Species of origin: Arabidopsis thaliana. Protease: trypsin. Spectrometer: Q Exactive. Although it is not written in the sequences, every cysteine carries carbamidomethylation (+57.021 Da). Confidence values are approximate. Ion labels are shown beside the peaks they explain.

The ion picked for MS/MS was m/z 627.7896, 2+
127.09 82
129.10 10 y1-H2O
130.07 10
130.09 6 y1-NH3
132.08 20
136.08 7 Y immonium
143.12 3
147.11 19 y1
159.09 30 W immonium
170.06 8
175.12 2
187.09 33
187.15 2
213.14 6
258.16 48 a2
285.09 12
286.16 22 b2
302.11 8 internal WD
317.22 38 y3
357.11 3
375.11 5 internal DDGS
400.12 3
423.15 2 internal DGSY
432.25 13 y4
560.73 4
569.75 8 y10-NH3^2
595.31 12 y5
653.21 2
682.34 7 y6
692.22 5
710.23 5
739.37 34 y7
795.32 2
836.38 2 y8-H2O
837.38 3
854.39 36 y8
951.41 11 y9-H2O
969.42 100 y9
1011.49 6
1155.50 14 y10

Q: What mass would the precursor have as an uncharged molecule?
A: It comes to 1253.565 Da, via (m/z − 1.00728) × 2.

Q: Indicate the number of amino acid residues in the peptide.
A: Residues: 11.

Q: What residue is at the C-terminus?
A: K = lysine.

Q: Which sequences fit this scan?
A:
1. VWDDGSYDGIK - secure, 99%